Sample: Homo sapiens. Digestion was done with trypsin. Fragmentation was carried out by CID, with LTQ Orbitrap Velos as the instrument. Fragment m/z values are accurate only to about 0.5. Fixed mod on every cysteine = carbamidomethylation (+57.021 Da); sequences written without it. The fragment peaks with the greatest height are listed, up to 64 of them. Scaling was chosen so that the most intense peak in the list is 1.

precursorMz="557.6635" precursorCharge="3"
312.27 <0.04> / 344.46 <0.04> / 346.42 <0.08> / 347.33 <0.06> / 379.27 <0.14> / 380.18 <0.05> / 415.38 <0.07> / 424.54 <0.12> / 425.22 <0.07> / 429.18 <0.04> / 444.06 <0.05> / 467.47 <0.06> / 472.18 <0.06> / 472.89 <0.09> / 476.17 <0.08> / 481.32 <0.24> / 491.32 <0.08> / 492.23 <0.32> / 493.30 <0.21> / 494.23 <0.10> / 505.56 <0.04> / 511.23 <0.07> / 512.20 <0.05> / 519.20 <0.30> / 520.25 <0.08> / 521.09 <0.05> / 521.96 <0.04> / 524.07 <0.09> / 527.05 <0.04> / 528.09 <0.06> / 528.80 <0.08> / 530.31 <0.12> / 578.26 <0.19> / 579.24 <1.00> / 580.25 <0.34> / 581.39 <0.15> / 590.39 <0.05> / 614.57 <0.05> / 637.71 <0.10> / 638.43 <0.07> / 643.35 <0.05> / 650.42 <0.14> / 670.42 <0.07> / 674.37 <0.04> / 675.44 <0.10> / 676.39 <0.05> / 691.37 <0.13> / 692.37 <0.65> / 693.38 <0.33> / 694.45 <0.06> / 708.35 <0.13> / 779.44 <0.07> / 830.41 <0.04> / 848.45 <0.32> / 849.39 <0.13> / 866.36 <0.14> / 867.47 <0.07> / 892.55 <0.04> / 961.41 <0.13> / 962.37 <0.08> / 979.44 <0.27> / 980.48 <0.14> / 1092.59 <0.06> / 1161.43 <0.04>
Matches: {"GPTPAILESLISINNK[+4.0251]": "good"}
Mods: a SILAC label on K16
Calculated mass: 1669.9552 Da
Precursor error: +8.0 ppm
Backbone bonds with an ion: 8 of 15
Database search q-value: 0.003
From protein: Serine/threonine-protein kinase mTOR (MTOR, P42345)
Position in protein: 1407-1422
Organism: Homo sapiens
Measured neutral mass: 1669.969 Da
Peak assignments: y5 = 579.24, y6 = 692.37, y5 iso1 = 580.25, y6 iso1 = 693.38, y4 = 492.23, b6-H2O = 519.20, b10 = 979.44, b10-H2O^2 = 481.32, b9 = 866.36, y3 = 379.27, b7 = 650.42, b10 iso1 = 980.48, y13^2 = 708.35, b6-H2O iso1 = 520.25, b9 iso1 = 867.47, b8 = 779.44, y9^2 = 511.23, b11 = 1092.59, b12^2 = 590.39, y3 iso1 = 380.18, y8 = 892.55, y6-H2O = 674.37